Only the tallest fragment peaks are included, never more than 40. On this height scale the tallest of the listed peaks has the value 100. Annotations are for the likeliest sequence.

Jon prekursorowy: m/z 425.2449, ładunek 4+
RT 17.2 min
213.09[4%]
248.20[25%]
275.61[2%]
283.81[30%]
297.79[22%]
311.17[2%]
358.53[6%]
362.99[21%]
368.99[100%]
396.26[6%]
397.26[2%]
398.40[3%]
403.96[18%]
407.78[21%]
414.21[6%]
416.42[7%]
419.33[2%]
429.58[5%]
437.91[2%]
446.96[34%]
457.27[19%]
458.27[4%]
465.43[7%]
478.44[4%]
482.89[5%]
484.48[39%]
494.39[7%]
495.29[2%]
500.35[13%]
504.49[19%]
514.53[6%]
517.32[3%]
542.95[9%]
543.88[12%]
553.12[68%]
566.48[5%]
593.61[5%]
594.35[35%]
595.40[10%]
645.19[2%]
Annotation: 396.26: y_6++, 446.96: y_7++ +T, 504.49: y_8++ +D, 553.12: y_9++ +P, 457.27: b_2 +[TMT6plex]-QV, 594.35: b_3 +H, 297.79: b_3++, 403.96: b_5++ +PD, 482.89: b_7++ +TG, 517.32: y_3-NH3, 543.88: y_9-H2O++, 458.27: b_2 isotope, 595.40: b_3 isotope
Top hit: [TMT6plex]-QVHPDTGISSK[TMT6plex]A (very high, 99%)
Modifications: a TMT 6/10/11-plex tag on the N-terminus and a TMT 6/10/11-plex tag on K11
Formula: C68[13C]8H126N18[15N]2O23
Calculated mass: 1696.9514 Da
Precursor mass error: -0.5 ppm
Share of listed intensity explained: 43%
Bonds covered: 6 of 11
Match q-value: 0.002
Specificity: one end was not made by the enzyme

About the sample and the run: Organism: Homo sapiens. Sample details: run type: fraction series; material: hiPSC-derived pancreatic endocrine cells and adult pancreatic islets (mixed in TMT pool); extract: basic pH reversed-phase peptide fraction. The digest was prepared with trypsin. The peptide ions were fragmented by CID; the mass spectrometer was Orbitrap Fusion. Low-resolution MS/MS; allow 0.5 m/z on fragment masses.